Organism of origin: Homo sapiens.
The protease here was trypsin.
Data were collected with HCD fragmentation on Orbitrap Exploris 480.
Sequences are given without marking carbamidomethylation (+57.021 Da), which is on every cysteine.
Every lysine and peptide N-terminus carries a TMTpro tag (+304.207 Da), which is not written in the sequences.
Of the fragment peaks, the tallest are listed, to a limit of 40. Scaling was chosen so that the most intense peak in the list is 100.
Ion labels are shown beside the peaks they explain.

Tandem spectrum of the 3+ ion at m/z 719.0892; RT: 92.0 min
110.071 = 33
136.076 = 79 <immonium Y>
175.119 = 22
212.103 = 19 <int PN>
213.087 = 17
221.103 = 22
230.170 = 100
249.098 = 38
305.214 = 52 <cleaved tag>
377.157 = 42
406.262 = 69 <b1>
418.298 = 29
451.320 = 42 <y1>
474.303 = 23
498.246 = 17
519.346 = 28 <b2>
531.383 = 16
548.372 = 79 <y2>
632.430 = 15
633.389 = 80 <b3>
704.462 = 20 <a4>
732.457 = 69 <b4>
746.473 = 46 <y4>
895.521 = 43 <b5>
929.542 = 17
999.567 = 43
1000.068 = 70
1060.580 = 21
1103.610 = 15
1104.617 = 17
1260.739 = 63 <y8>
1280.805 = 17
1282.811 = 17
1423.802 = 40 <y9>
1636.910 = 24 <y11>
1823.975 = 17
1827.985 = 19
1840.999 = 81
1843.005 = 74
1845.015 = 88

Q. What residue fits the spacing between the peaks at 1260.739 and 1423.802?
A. Subtraction gives 163.063, which matches the residue mass of tyrosine (Y) (163.063).

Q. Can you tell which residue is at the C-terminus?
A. Lysine, K.

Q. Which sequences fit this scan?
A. TINVYPNFRPTPK, probability 0.99

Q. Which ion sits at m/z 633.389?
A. Ion b3 is the peak at m/z 633.389: the first 3 residues (TIN), charge 1+.

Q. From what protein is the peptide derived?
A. NADH dehydrogenase [ubiquinone] 1 beta subcomplex subunit 4 (NDUFB4, O95168), residues 73 to 85.

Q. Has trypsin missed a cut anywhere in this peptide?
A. Count: 0.